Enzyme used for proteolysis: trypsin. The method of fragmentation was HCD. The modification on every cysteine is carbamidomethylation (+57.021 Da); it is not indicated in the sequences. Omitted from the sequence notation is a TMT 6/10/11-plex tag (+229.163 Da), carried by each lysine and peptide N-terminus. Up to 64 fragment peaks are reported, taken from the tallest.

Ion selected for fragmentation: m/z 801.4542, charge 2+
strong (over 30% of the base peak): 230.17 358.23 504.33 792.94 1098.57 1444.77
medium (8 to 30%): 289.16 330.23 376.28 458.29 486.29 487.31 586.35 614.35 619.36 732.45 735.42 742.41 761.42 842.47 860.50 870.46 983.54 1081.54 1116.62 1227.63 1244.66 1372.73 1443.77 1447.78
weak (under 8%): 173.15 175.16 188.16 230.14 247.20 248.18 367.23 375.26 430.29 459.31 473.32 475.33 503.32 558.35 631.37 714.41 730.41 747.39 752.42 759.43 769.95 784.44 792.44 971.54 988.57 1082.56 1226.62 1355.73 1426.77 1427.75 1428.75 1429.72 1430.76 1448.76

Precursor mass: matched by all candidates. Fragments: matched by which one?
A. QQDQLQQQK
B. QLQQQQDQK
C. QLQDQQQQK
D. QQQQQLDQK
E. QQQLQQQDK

Pick D, QQQQQLDQK. For the b and y ions, the match counts are 9 for A, 8 for B, 8 for C, 16 for D and 10 for E.

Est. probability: 99%
Fragment annotation:
| m/z | ion |
|---|---|
| 376.28 | y1 +K |
| 504.33 | y2 +Q |
| 619.36 | y3 +D |
| 732.45 | y4 +L |
| 860.50 | y5 +Q |
| 988.57 | y6 +Q |
| 1116.62 | y7 +Q |
| 1244.66 | y8 +Q |
| 358.23 | b1 +Q |
| 486.29 | b2 +Q |
| 614.35 | b3 +Q |
| 742.41 | b4 +Q |
| 870.46 | b5 +Q |
| 983.54 | b6 +L |
| 1098.57 | b7 +D |
| 1226.62 | b8 +Q |
| 487.31 | y2-NH3 |
| 971.54 | y6-NH3 |
| 1227.63 | y8-NH3 |
| 1081.54 | b7-NH3 |
| 330.23 | a1 |
| 458.29 | a2 |
| 586.35 | a3 |
| 714.41 | a4 |
| 842.47 | a5 |
| 792.44 | precursor-H2O(2+) |
| 792.94 | precursor-NH3(2+) |
| 230.17 | tag ion |